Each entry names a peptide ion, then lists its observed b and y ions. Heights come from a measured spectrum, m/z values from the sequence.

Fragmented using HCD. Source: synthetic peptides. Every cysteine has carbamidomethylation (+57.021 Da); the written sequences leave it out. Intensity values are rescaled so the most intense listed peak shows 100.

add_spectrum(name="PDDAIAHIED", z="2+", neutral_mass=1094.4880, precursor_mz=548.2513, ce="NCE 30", peakList=[(213.087, 74, "b2"), (328.114, 58, "b3"), (360.669, 58, "b7(2+)"), (376.171, 24, "y3"), (399.151, 21, "b4"), (697.352, 16, "y6"), (720.331, 50, "b7"), (768.389, 26, "y7"), (883.416, 66, "y8"), (998.443, 100, "y9")])

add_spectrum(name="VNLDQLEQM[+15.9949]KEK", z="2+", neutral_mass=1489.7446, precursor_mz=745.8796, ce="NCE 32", peakList=[(147.113, 21, "y1"), (214.119, 100, "b2"), (276.155, 12, "y2"), (327.203, 12, "b3"), (404.250, 12, "y3"), (442.230, 11, "b4"), (525.268, 8, "y8(2+)"), (551.286, 17, "y4"), (570.288, 4, "b5"), (582.782, 18, "y9(2+)"), (639.324, 27, "y10(2+)"), (679.344, 20, "y5"), (683.372, 7, "b6"), (696.345, 24, "y11(2+)"), (808.387, 33, "y6"), (921.471, 31, "y7"), (1049.530, 21, "y8"), (1164.557, 40, "y9"), (1277.641, 15, "y10")])

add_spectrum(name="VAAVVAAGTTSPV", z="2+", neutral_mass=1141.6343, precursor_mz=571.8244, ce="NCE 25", peakList=[(118.086, 2, "y1"), (171.113, 9, "b2"), (215.139, 100, "y2"), (242.150, 13, "b3"), (302.171, 13, "y3"), (341.218, 21, "b4"), (403.219, 3, "y4"), (440.287, 8, "b5"), (504.266, 2, "y5"), (511.324, 10, "b6"), (561.288, 8, "y6"), (582.361, 8, "b7"), (632.325, 6, "y7"), (639.382, 3, "b8"), (703.362, 7, "y8"), (740.430, 5, "b9"), (802.430, 7, "y9"), (1025.563, 1, "b12")])

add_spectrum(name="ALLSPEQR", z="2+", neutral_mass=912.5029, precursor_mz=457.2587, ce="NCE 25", peakList=[(175.119, 2, "y1"), (185.128, 70, "b2"), (265.140, 35, "y4(2+)"), (298.213, 19, "b3"), (303.178, 7, "y2"), (308.656, 7, "y5(2+)"), (365.198, 13, "y6(2+)"), (385.245, 12, "b4"), (421.740, 3, "y7(2+)"), (432.220, 2, "y3"), (529.273, 81, "y4"), (616.305, 99, "y5"), (729.389, 100, "y6")])

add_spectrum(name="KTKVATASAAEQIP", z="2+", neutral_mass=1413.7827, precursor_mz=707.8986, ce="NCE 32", peakList=[(116.071, 34, "y1"), (229.155, 15, "y2"), (230.150, 5, "b2"), (358.245, 3, "b3"), (429.756, 7, "b9(2+)"), (457.313, 6, "b4"), (465.274, 12, "b10(2+)"), (528.350, 10, "b5"), (529.796, 30, "b11(2+)"), (593.825, 100, "b12(2+)"), (629.398, 8, "b6"), (650.367, 30, "b13(2+)"), (700.435, 9, "b7"), (787.467, 7, "b8"), (858.504, 15, "b9"), (929.541, 22, "b10"), (1058.584, 30, "b11"), (1186.643, 46, "b12"), (1299.727, 11, "b13")])

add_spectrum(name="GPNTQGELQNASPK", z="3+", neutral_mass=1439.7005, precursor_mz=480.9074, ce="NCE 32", peakList=[(147.113, 15, "y1"), (155.081, 11, "b2"), (244.166, 100, "y2"), (269.124, 16, "b3"), (331.198, 41, "y3"), (379.214, 4, "y7(2+)"), (402.235, 22, "y4"), (516.278, 95, "y5"), (555.252, 7, "b6"), (644.336, 55, "y6"), (757.420, 23, "y7"), (797.379, 32, "b8"), (943.484, 3, "y9")])

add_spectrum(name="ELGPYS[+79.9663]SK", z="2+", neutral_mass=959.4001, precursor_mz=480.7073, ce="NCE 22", peakList=[(147.113, 5, "y1"), (243.134, 29, "b2"), (282.607, 1, "y4(2+)"), (300.155, 4, "b3"), (331.133, 33, "y5(2+)"), (359.644, 78, "y6(2+)"), (401.143, 43, "y3"), (416.186, 5, "y7(2+)"), (564.207, 23, "y4"), (661.259, 28, "y5"), (718.281, 100, "y6"), (831.365, 3, "y7")])